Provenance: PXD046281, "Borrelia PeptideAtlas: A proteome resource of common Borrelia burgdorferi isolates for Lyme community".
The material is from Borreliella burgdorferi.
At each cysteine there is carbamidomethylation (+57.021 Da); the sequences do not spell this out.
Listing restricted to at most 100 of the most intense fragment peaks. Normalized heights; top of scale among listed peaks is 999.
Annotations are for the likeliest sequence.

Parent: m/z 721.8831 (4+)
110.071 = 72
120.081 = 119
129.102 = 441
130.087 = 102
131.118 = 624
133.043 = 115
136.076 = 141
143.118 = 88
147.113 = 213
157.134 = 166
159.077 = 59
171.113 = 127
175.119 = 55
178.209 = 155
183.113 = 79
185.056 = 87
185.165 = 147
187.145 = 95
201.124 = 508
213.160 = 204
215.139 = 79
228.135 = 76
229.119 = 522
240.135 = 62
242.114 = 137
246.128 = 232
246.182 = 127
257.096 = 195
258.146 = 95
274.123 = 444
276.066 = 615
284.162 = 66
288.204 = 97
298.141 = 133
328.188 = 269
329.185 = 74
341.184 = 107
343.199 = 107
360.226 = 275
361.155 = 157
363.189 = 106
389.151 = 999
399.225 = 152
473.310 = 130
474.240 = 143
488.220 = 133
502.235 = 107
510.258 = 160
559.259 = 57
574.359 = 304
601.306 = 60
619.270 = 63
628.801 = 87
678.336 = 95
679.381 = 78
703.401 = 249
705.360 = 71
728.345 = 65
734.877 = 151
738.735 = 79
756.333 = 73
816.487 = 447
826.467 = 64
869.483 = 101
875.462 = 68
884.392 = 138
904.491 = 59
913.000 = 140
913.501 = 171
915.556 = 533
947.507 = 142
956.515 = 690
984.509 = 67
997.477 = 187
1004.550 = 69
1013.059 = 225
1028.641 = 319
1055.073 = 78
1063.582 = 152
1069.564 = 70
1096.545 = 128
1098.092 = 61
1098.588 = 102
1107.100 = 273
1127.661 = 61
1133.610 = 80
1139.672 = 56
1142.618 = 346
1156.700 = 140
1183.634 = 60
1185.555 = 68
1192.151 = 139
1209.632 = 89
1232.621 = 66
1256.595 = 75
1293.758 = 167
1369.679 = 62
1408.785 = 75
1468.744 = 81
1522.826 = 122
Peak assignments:
147.113 y1
246.182 y2
360.226 y3
473.310 y4
574.359 y5
703.401 y6
816.487 y7
915.556 y8
1028.641 y9
1156.700 y10
1293.758 y11
1408.785 y12
1522.826 y13
869.483 y15(2+)
913.000 y16(2+)
956.515 y17(2+)
1013.059 y18(2+)
1063.582 y19(2+)
1107.100 y20(2+)
1142.618 y21(2+)
1192.151 y22(2+)
274.123 b2
389.151 b3
502.235 b4
601.306 b5
129.102 y1-H2O
130.087 y1-NH3
343.199 y3-NH3
1139.672 y10-NH3
904.491 y16-NH3(2+)
947.507 y17-H2O(2+)
1004.550 y18-NH3(2+)
1055.073 y19-NH3(2+)
1098.092 y20-H2O(2+)
1098.588 y20-NH3(2+)
1133.610 y21-H2O(2+)
1183.634 y22-NH3(2+)
246.128 a2
361.155 a3
474.240 a4
143.118 VA-CO internal
159.077 AS internal
171.113 VA internal
183.113 IS-H2O internal
185.165 IV-CO internal
187.145 TI-CO internal
201.124 IS internal
213.160 IV internal
215.139 TI internal
228.135 LN internal
229.119 DI internal
240.135 VAS-H2O internal
258.146 VAS internal
276.066 CD internal
328.188 DIV internal
329.185 TLN internal
399.225 DIVA internal
488.220 CDIV internal
110.071 H immonium
133.043 C(cam) immonium
913.501 y16(2+) 13C
Putative peptide: LCDIVASTISSSKNDHQIVLETLNVK
ID confidence: very high
PTMs: only the fixed ones
Elemental formula: C123H210N34O43S
Intensity explained: 74%
Bonds covered: 23 of 25